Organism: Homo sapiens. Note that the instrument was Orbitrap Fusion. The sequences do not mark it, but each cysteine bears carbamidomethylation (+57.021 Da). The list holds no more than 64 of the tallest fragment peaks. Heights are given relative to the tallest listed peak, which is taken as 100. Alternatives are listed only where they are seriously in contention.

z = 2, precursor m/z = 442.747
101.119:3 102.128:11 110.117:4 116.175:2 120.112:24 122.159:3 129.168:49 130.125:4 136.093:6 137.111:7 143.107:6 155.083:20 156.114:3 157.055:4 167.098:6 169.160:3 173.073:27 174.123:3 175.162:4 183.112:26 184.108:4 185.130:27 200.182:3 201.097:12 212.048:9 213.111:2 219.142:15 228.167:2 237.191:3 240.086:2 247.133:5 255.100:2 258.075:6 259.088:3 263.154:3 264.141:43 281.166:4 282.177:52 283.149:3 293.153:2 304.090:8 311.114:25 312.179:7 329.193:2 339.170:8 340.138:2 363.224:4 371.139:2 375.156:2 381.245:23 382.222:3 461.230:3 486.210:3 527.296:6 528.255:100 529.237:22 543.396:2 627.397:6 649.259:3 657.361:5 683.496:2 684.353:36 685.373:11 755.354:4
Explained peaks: 185.130 [y1 +R[Label:13C(6)15N(4)]], 282.177 [y2 +P], 381.245 [y3 +V], 627.397 [y5 +VF], 339.170 [b4-H2O]
Peptide: EAGVFVPR[Label:13C(6)15N(4)] [confident]
Mods: a heavy SILAC label on R8
Explained intensity: 16%
Bond coverage: 4 of 7
Species: Homo sapiens
Measured neutral mass: 883.479 Da
Order not fixed by the main ion series: E1-G3, V4-F5